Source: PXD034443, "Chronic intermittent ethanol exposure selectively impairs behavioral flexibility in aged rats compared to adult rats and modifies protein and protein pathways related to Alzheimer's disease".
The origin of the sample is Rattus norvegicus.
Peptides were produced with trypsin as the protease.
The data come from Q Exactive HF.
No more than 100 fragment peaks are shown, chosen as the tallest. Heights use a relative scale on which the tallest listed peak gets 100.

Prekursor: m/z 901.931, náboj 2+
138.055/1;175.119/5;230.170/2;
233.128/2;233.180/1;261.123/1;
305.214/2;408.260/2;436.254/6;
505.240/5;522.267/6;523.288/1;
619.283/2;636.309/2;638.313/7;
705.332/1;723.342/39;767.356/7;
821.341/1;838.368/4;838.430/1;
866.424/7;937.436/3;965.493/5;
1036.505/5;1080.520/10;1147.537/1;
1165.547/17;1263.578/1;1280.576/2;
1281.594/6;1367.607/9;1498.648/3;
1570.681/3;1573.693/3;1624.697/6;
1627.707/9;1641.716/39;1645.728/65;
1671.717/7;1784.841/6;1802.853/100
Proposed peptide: [TMTpro]-MSDEVVDSNPYSR, 99%
Modified residues: a TMTpro tag on the N-terminus
Molecular formula: C69[13C]7H120N18[15N]2O28S
Monoisotopic mass: 1801.8477 Da
Cleavages seen: 10 of 12
Protein: Ubiquitin-like modifier-activating enzyme 5 (Uba5, Q5M7A4)
Residues: 41-53
Precursor neutral mass: 1801.847 Da
Residues whose order the peaks leave open: P10-S12
Identified fragments: {"175.119": "y1", "522.267": "y4", "636.309": "y5", "723.342": "y6", "838.368": "y7", "937.436": "y8", "1036.505": "y9", "1165.547": "y10", "1280.576": "y11", "1367.607": "y12", "436.254": "b1", "523.288": "b2", "638.313": "b3", "767.356": "b4", "866.424": "b5", "965.493": "b6", "1080.520": "b7", "1281.594": "b9", "505.240": "y4-17", "619.283": "y5-17", "705.332": "y6-18", "821.341": "y7-17", "1147.537": "y10-18", "1263.578": "b9-18", "408.260": "a1", "838.430": "a5", "1802.853": "precursor", "305.214": "whole tag"}